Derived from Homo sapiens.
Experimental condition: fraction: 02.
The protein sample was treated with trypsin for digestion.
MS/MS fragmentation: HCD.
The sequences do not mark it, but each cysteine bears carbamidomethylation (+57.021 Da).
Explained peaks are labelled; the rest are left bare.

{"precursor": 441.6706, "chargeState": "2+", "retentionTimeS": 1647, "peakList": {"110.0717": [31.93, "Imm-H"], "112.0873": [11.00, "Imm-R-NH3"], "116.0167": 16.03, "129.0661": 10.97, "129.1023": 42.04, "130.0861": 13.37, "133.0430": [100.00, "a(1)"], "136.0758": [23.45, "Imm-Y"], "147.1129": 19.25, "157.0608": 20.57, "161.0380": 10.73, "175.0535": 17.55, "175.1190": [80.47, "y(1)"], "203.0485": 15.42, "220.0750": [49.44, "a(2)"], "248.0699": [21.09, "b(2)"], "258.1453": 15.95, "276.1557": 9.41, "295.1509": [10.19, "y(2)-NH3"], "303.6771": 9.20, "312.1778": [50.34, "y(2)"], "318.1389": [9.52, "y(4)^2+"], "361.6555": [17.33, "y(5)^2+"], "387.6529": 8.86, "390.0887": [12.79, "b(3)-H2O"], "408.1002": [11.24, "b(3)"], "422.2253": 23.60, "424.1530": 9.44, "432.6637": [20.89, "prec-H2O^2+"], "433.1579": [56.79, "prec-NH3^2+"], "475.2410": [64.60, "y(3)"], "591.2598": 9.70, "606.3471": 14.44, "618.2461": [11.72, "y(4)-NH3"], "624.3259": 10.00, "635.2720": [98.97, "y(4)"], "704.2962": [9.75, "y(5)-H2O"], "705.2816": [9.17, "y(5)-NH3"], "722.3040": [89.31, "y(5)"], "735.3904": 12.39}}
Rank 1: CSCYHR
Certainty: very strong
Other contenders: none close
Molecular formula: C34H51N13O11S2
Calculated monoisotopic mass: 881.3272 Da
Matched intensity: 73%
Bonds covered: 5 of 5
From protein: Mucin-2 (MUC2, Q02817)
Species: Homo sapiens
Precursor neutral mass: 881.327 Da
Order not shown by the fragments: none